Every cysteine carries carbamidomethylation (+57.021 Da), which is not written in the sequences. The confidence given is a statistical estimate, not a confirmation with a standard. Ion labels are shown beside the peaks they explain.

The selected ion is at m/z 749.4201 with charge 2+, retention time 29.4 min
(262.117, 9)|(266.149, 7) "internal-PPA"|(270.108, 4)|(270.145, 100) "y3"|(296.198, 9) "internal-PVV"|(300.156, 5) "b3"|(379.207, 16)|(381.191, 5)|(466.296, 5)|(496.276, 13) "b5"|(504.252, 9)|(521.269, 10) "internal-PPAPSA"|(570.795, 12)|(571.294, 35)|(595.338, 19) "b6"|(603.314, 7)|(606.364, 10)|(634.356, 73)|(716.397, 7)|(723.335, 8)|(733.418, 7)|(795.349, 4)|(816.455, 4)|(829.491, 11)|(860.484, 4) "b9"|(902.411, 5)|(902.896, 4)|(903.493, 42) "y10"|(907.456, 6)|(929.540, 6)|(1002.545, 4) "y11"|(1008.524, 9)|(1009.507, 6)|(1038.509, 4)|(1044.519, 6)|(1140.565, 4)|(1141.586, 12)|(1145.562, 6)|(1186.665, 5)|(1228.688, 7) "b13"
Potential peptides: {"VAEPVVPPAPSAIPPG": 0.85}
Chemical formula: C70H112N16O20
Calculated monoisotopic mass: 1496.8239 Da
Matched intensity: 42%
Cleavages seen: 5 of 15
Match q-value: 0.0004
From protein: FHA domain protein (MXAN_3203, Q1D7G9)
Taxon: Myxococcus xanthus
Measured neutral mass: 1496.826 Da

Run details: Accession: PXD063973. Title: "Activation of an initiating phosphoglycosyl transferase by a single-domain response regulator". The sample derives from Myxococcus xanthus DK 1622. Conditions of this sample: strain: DK1622 background; material: cells. Cleavage enzyme: trypsin. Acquisition details: instrument Orbitrap Exploris 480, fragmentation HCD.